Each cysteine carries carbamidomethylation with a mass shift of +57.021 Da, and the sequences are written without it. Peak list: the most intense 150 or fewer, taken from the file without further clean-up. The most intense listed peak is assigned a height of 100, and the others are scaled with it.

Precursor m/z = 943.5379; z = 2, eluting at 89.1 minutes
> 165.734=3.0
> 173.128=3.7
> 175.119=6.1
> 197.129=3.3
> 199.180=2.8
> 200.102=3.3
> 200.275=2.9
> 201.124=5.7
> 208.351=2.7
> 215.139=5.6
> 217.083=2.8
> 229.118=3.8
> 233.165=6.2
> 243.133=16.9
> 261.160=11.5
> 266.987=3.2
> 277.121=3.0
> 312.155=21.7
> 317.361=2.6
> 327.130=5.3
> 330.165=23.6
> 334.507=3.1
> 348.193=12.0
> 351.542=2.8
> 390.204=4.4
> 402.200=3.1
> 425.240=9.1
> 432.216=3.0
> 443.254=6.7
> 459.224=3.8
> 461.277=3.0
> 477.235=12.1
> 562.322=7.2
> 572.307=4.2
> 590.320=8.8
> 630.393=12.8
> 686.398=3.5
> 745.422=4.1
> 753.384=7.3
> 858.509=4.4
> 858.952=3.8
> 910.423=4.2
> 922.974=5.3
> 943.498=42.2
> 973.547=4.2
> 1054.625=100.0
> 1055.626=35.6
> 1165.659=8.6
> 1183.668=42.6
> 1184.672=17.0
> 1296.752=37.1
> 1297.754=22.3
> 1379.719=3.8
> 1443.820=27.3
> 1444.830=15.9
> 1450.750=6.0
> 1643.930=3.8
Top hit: IESLFIEPVIDITQLR
Match probability: 99%
PTMs: none | Calculated monoisotopic mass: 1885.0561 Da | Error: +2.7 ppm | Bonds covered: 10 of 15 | Protein match: Rab GTPase activating protein, putative (EHI_187060, C4LVS3) | Protein's organism: Entamoeba histolytica | Observed mass: 1885.061 Da
Assigned peaks: int(SL-CO) at 173.128, y1 at 175.119, int(PV) at 197.129, int(SL) at 201.124, a2 at 215.139, int(ES) at 217.083, int(ID) at 229.118, int(LF-CO) at 233.165, b2 at 243.133, int(LF) at 261.160, b3-H2O at 312.155, b3 at 330.165, int(SLF) at 348.193, int(FIE) at 390.204, b4-H2O at 425.240, b4 at 443.254, int(SLFI) at 461.277, int(ESLF) at 477.235, a5 at 562.322, b5-H2O at 572.307, b5 at 590.320, y5 at 630.393, y6 at 745.422, y7 at 858.509, y9 at 1054.625, y9 M+1 at 1055.626, y10-H2O at 1165.659, y10 at 1183.668, y10 M+1 at 1184.672, y11 at 1296.752, y11 M+1 at 1297.754, y12 at 1443.820, y12 M+1 at 1444.830, y14 at 1643.930

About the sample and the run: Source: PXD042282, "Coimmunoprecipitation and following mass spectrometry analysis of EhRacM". The specimen is from Entamoeba histolytica HM-1:IMSS. Experimental condition: strain: HM-1:IMSS; material: trophozoites; genotype: HA-EhRacM overexpression; treatment: DSP crosslinking; medium: BIS medium; extract: anti-HA co-immunoprecipitation eluate. Proteins were cut into peptides with trypsin. Instrument | Orbitrap Fusion Lumos.